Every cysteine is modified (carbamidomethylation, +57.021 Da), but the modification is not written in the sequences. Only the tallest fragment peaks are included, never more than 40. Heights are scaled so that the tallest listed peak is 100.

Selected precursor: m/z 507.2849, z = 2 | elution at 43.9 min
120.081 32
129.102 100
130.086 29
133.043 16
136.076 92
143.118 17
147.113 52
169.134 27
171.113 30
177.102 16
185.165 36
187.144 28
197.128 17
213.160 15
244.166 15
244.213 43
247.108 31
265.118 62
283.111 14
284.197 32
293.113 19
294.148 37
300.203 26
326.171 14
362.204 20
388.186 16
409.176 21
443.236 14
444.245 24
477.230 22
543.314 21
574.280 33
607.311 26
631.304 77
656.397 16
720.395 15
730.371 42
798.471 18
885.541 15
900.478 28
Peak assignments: y1 (147.113) | y4 (362.204) | y5 (477.230) | y6 (574.280) | y7 (631.304) | y8 (730.371) | y10 (900.478) | b2 (171.113) | b3 (284.197) | y1-H2O (129.102) | y1-NH3 (130.086) | a2 (143.118)
Call: IGLVGPN[Deamidated]GTGK
Estimated probability: 98%
Modifications: deamidation on N7
Formula: C44H76N12O15
Precursor mass error: -0.1 ppm
Intensity explained: 40%
Backbone bonds with an ion: 8 of 10
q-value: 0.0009
From protein: ATP-binding cassette protein, putative (EHI_047760, B1N459)
Species: Entamoeba histolytica
Measured neutral mass: 1012.555 Da
Order taken from the database: G8-G10

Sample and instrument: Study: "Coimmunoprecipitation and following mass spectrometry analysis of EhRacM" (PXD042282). Organism: Entamoeba histolytica HM-1:IMSS. DSP crosslinking, anti-HA agarose immunoprecipitation, HA-peptide elution; SP3 cleanup, reduction/alkylation, on-bead trypsin digestion; nanoLC C18 reverse-phase, Orbitrap Fusion Lumos DDA with HCD; Mascot/Scaffold search. Sample conditions: strain: HM-1:IMSS; material: trophozoites; genotype: empty vector (pEhEx-HA mock); treatment: DSP crosslinking; medium: BIS medium; extract: anti-HA co-immunoprecipitation eluate. Proteins were cut into peptides with trypsin. The mass spectrometer used for acquisition was Orbitrap Fusion Lumos.